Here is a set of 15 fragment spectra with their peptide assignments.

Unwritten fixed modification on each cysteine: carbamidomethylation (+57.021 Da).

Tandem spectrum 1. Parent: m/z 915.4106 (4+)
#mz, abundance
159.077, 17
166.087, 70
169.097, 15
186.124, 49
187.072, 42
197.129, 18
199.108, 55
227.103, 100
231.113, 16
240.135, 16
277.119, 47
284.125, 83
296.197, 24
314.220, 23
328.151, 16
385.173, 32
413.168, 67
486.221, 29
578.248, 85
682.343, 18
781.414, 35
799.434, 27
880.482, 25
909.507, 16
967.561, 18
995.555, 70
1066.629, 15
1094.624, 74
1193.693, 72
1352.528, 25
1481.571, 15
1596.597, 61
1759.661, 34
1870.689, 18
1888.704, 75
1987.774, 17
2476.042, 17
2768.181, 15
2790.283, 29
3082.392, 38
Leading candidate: GKKPETASPVVVPAAKDDEDEEHDEDYEPEGEF [fairly high]
Share of listed intensity explained: 53%
Peak labels:
166.087  y1
169.097  b2-NH3
186.124  b2
240.135  internal PAA
277.119  y2-H2O
284.125  internal PEG
296.197  internal PVV
314.220  b3
328.151  internal PET
413.168  internal EPEG
486.221  internal PETAS
578.248  y5
799.434  b8
967.561  a10
995.555  b10
1066.629  a11
1094.624  b11
1193.693  b12

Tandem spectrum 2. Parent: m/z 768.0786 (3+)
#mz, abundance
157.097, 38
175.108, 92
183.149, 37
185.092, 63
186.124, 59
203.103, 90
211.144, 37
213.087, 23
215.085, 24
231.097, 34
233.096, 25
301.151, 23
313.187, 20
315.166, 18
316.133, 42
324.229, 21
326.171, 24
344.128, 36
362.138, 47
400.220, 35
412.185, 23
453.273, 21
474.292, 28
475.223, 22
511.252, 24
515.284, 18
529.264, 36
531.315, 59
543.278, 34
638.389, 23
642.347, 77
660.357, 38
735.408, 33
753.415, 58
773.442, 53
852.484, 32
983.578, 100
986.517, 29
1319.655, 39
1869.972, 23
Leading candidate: TTMTEIQAKSIDPLLEGKDVL [fairly high]
Share of listed intensity explained: 78%
Peak labels:
175.108  a2
183.149  internal PL-CO
185.092  b2-H2O
186.124  internal GK
203.103  b2
211.144  internal PL
213.087  internal DP
215.085  internal TM-H2O
231.097  internal TE
233.096  internal TM
301.151  internal GKD
313.187  internal IQA
315.166  internal EGK
316.133  b3-H2O
324.229  internal PLL
326.171  internal IDP
344.128  internal MTE-H2O
362.138  internal MTE
400.220  internal GKDV
453.273  internal PLLE
474.292  y4
475.223  internal MTEI
531.315  y5
638.389  internal PLLEGK
642.347  y6-H2O
660.357  y6
773.442  y7
983.578  y9
1319.655  b12

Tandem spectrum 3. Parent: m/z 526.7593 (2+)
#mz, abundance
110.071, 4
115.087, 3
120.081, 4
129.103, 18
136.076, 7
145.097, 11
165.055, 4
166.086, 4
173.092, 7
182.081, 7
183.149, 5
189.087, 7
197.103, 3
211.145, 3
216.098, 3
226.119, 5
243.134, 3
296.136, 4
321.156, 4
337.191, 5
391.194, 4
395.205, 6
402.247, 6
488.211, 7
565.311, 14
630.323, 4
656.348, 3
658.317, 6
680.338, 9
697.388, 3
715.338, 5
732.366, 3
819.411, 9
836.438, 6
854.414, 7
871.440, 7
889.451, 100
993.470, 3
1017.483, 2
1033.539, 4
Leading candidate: SERDGLGRY [high]
Share of listed intensity explained: 33%
Peak labels:
136.076  Y immonium
182.081  y1
189.087  a2
321.156  y2-NH3
395.205  y3
488.211  b4
565.311  y5
630.323  a6
658.317  b6
680.338  y6
715.338  b7
819.411  y7-NH3
836.438  y7
854.414  b8-NH3
871.440  b8

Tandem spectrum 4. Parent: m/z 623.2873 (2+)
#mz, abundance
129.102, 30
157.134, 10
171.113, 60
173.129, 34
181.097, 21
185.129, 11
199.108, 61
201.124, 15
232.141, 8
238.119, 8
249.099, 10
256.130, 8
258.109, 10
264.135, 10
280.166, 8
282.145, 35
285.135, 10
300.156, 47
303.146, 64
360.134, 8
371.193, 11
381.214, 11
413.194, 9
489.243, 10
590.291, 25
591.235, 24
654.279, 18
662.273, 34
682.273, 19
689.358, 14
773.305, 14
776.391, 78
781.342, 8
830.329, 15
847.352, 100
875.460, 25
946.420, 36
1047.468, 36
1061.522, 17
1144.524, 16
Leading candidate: TPTVGQACQHF [high]
Share of listed intensity explained: 66%
Peak labels:
171.113  a2
173.129  internal TV-CO
181.097  b2-H2O
199.108  b2
201.124  internal TV
282.145  b3-H2O
285.135  y2-H2O
300.156  b3
303.146  y2
360.134  internal QAC
381.214  b4-H2O
413.194  y3-H2O
591.235  y4
662.273  y5
773.305  y6-NH3
830.329  y7-NH3
847.352  y7
946.420  y8
1047.468  y9
1144.524  y10

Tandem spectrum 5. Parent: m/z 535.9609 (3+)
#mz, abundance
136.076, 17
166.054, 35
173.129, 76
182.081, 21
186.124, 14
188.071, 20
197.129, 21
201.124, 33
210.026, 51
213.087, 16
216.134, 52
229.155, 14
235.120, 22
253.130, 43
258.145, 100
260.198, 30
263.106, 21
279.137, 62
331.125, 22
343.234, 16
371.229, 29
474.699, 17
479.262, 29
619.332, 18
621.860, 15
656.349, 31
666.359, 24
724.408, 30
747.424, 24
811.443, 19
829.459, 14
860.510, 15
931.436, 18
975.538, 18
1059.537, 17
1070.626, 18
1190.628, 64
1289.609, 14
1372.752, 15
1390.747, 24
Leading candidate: SKTVSQDLKETEKL [high]
Share of listed intensity explained: 29%
Peak labels:
216.134  b2
260.198  y2
331.125  internal SQD
371.229  y3-H2O
479.262  y8-H2O++
619.332  y5
747.424  y6
860.510  y7
975.538  y8
1190.628  y10
1390.747  y12

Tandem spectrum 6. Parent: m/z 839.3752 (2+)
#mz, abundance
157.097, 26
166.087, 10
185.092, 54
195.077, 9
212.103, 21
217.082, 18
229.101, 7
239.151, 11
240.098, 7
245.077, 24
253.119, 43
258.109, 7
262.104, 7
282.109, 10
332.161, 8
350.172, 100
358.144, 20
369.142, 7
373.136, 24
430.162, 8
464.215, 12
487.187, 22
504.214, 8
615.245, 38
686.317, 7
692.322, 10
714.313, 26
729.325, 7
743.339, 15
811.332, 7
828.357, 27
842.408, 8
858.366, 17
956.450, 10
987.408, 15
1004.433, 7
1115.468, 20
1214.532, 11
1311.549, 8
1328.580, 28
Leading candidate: DEQKPMEEQVNPSF [high]
Share of listed intensity explained: 79%
Peak labels:
157.097  internal PS-CO
166.087  y1
185.092  internal PS
212.103  internal NP
217.082  a2
229.101  internal PM
240.098  internal EQ-H2O
245.077  b2
253.119  y2
258.109  internal EQ
332.161  y3-H2O
350.172  y3
358.144  internal PME
373.136  b3
464.215  y4
487.187  internal PMEE
615.245  internal PMEEQ
714.313  internal PMEEQV
729.325  b6
858.366  b7
987.408  b8
1115.468  b9
1214.532  b10
1311.549  b11-NH3
1328.580  b11

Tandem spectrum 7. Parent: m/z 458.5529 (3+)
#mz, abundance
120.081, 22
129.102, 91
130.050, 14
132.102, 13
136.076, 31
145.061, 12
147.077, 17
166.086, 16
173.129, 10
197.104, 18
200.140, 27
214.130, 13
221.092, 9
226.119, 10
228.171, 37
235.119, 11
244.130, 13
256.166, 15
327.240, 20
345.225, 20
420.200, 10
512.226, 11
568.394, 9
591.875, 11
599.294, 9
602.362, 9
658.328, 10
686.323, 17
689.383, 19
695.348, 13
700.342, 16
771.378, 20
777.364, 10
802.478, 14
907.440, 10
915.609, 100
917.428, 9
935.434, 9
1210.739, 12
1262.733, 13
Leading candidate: SGTNDKAGGPHYGL [fairly high]
Share of listed intensity explained: 12%
Peak labels:
132.102  y1
136.076  Y immonium
145.061  b2
700.342  y7
771.378  y8

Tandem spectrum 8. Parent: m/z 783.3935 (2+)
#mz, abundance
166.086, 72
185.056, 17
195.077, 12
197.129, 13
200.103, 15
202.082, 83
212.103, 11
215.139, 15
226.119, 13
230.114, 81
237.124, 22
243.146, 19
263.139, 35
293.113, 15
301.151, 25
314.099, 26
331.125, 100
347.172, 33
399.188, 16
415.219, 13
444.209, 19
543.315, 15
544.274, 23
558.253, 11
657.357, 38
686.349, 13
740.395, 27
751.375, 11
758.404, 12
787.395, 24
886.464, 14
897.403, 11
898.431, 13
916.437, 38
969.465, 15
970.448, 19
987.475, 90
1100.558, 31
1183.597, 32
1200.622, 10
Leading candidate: SNEINKTEALTQAF [high]
Share of listed intensity explained: 77%
Peak labels:
166.086  y1
185.056  b2-NH3
197.129  internal LT-H2O
200.103  internal QA
202.082  b2
212.103  internal TQ-H2O
215.139  internal LT
230.114  internal TQ
237.124  y2
243.146  internal NK
301.151  internal TQA
314.099  b3-NH3
331.125  b3
347.172  y3-H2O
415.219  internal TEAL
444.209  b4
558.253  b5
686.349  b6
787.395  b7
898.431  b8-H2O
916.437  b8
969.465  b9-H2O
970.448  b9-NH3
987.475  b9
1100.558  b10
1183.597  b11-H2O

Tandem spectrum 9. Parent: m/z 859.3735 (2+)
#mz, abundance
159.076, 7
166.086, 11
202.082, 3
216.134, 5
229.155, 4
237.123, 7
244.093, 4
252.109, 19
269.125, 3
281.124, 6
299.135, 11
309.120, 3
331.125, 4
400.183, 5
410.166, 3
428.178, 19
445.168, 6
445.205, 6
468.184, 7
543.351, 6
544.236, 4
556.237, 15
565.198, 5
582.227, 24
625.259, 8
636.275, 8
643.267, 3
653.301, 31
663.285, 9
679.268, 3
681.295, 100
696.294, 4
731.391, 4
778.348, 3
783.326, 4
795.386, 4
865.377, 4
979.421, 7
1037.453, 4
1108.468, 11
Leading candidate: HNSENVPSNEQSASAF [high]
Share of listed intensity explained: 82%
Peak labels:
159.076  internal SA
166.086  y1
202.082  internal NS
237.123  y2
244.093  internal EN
252.109  b2
281.124  internal PSN-H2O
299.135  internal PSN
331.125  internal NSE
428.178  internal PSNE
445.168  internal NSEN
468.184  b4
556.237  internal PSNEQ
565.198  b5-NH3
582.227  b5
643.267  internal PSNEQS
653.301  a6
663.285  b6-H2O
681.295  b6
778.348  b7
865.377  b8
979.421  b9
1037.453  y10
1108.468  b10

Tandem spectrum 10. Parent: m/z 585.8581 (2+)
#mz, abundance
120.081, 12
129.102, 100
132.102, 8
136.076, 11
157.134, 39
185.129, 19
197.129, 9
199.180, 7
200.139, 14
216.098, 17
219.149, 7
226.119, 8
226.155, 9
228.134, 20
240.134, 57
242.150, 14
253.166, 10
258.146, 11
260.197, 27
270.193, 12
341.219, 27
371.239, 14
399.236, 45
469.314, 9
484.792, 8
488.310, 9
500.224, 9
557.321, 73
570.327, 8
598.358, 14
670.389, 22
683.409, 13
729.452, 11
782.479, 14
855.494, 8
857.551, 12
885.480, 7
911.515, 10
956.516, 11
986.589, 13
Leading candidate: AIEKGALVEKL [high]
Share of listed intensity explained: 31%
Peak labels:
132.102  y1
157.134  a2
185.129  b2
242.150  internal GAL
260.197  y2
341.219  internal GALV
484.792  y9-H2O++
488.310  y4
570.327  b6
683.409  b7
729.452  y7
782.479  b8
857.551  y8
911.515  b9
986.589  y9

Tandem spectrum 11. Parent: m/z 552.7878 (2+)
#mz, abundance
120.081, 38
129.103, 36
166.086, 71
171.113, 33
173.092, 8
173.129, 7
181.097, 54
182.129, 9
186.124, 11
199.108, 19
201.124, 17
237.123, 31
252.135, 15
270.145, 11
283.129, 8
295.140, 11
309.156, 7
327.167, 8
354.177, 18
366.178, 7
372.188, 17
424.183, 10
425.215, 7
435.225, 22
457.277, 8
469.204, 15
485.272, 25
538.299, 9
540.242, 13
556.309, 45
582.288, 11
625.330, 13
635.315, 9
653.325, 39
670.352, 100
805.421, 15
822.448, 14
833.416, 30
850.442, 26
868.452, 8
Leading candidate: AGKDLANPTAF [fairly high] / AGKDIANPTAF [very low]
Mass alone cannot separate the I and L versions.
Share of listed intensity explained: 70%
Peak labels for the leading candidate:
120.081  F immonium
166.086  y1
171.113  internal PT-CO
173.092  internal TA
181.097  internal PT-H2O
186.124  internal GK
199.108  internal PT
237.123  y2
270.145  b6-NH3++
327.167  b7-NH3++
354.177  b4-H2O
372.188  b4
435.225  y4
457.277  a5
485.272  b5
538.299  b6-H2O
556.309  b6
653.325  b7-NH3
670.352  b7
850.442  b9-H2O
868.452  b9

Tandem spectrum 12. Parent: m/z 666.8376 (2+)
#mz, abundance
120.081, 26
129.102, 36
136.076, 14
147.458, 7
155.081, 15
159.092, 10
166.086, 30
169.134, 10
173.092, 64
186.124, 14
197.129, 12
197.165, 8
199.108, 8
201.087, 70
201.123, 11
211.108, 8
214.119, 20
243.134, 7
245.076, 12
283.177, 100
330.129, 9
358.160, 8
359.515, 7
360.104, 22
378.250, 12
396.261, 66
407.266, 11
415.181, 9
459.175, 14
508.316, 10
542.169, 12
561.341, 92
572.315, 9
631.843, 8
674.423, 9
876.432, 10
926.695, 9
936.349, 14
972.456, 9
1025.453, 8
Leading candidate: AEVDDEIPGKLF [high]
Share of listed intensity explained: 64%
Peak labels:
120.081  F immonium
166.086  y1
173.092  a2
201.087  b2
283.177  internal PGK
330.129  internal VDD
358.160  internal DEI
360.104  internal DDE
396.261  internal IPGK
407.266  y3
415.181  b4
459.175  internal EVDD
561.341  y5
674.423  y6

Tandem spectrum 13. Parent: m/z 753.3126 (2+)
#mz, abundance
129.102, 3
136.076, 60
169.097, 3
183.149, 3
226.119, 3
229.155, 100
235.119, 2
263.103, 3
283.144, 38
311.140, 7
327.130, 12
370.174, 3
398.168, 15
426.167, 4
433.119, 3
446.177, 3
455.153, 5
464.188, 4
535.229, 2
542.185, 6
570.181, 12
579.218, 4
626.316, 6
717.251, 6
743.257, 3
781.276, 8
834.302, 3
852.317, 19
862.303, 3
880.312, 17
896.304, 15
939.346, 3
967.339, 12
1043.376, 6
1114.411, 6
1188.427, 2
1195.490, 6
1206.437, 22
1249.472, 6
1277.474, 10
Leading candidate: YFDSDDHPNDAPL [high]
Share of listed intensity explained: 78%
Peak labels:
136.076  Y immonium
169.097  internal AP
229.155  y2
235.119  internal HP
263.103  internal FD
283.144  a2
311.140  b2
327.130  internal PND
398.168  a3
426.167  b3
433.119  internal DSDD
455.153  internal SDDH
464.188  internal DHPN
626.316  y6
743.257  b6
852.317  a7
862.303  b7-H2O
880.312  b7
1188.427  b10-H2O
1195.490  y11
1206.437  b10
1249.472  a11
1277.474  b11

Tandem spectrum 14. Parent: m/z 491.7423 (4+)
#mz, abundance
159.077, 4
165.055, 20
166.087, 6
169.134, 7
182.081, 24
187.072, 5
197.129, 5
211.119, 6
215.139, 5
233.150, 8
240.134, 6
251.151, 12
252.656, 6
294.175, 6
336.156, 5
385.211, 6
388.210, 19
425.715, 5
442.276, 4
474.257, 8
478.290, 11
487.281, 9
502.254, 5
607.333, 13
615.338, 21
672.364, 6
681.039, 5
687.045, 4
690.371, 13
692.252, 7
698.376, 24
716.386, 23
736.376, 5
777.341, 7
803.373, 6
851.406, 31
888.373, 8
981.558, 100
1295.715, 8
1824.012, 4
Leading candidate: IHHVQTPVCKDCQQTL [fairly high]
Share of listed intensity explained: 26%
Peak labels:
215.139  y2-H2O
233.150  y2
251.151  b2
388.210  b3
487.281  b4
502.254  internal HHVQ
615.338  b5
698.376  b6-H2O
716.386  b6

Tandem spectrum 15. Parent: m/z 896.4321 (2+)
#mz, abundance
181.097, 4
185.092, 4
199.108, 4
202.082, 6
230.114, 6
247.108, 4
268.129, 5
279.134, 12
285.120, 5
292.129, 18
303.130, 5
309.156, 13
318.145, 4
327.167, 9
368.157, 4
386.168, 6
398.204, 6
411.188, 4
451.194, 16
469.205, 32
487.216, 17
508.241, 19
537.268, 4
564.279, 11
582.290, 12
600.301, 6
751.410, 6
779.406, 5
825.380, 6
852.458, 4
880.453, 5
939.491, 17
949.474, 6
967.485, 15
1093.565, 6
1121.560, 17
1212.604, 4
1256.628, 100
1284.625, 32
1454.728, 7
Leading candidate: YTRSGTITSPGYPTQY [fairly high]
Share of listed intensity explained: 62%
Peak labels:
247.108  b2-H2O
292.129  y2-H2O
309.156  internal PTQ-H2O
318.145  internal PGY
327.167  internal PTQ
411.188  y3
508.241  y4
751.410  a7
779.406  b7
825.380  y7
852.458  a8
880.453  b8
939.491  a9
949.474  b9-H2O
967.485  b9
1093.565  a11
1121.560  b11
1256.628  a12
1284.625  b12

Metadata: Species: Caenorhabditis elegans. Meiotic nuclei isolated from young adults; anti-HA immunoprecipitation of SYP-4::HA, SDS-PAGE, in-gel trypsin or chymotrypsin digestion; nanoLC C18 (HSS T3) coupled to Orbitrap Fusion Lumos, positive mode, data-dependent MS/MS; Mascot search with phospho (STY). Protein digestion was performed with chymotrypsin.